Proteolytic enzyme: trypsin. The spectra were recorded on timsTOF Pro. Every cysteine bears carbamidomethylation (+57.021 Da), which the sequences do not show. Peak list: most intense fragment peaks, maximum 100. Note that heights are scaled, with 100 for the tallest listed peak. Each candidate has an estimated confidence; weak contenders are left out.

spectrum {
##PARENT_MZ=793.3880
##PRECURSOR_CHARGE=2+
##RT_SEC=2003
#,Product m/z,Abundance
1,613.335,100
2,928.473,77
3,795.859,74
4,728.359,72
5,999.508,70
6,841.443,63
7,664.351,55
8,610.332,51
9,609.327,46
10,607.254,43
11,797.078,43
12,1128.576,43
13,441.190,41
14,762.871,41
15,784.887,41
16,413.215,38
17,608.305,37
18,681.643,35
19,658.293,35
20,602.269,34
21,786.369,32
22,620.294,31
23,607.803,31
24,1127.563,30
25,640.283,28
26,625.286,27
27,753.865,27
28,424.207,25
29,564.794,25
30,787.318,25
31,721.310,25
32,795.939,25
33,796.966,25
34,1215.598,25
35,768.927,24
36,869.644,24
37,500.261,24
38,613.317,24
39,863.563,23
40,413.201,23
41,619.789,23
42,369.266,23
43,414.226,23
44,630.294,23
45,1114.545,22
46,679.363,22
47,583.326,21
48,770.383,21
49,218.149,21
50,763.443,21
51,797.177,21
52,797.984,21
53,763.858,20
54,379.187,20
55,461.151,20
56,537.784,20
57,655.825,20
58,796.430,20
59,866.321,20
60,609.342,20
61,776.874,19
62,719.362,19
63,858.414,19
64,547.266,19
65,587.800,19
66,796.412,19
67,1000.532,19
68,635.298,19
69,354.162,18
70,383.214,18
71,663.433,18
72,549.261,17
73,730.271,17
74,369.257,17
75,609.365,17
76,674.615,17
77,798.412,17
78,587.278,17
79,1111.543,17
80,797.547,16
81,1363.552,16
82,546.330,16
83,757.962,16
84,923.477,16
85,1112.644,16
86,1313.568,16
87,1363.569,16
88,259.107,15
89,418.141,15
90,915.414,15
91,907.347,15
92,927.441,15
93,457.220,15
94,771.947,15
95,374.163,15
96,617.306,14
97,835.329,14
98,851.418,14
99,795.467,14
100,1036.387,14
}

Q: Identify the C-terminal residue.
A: Arginine, symbol R.

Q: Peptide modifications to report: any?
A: Negative.

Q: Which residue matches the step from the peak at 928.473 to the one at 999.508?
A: It works out to 71.035, which fits alanine (A) (residue mass 71.037).

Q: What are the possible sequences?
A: EELSQASLDSITHR
Confidence in the match: almost certain

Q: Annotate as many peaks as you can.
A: 413.22 -> y3 +THR, 613.34 -> y5 +SI, 728.36 -> y6 +D, 841.44 -> y7 +L, 928.47 -> y8 +S, 999.51 -> y9 +A, 500.26 -> y9 2+, 1127.56 -> y10 +Q, 607.80 -> y11 2+ +S, 664.35 -> y12 2+ +L, 658.29 -> b6, 858.41 -> b8 +SL, 655.83 -> y12-NH3 2+, 354.16 -> b3-H2O, 441.19 -> b4-H2O, 640.28 -> b6-H2O, 784.89 -> precursor-NH3 2+, 374.16 -> int. SQAS, 608.31 -> y11 2+ M+1

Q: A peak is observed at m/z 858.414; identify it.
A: What appears at m/z 858.414 is b8, namely the first 8 residues (EELSQASL), charge 1+.

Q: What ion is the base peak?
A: The peak at m/z 613.335 is assigned to y5, which represents the last 5 residues (SITHR), charge 1+.

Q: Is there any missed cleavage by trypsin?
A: No.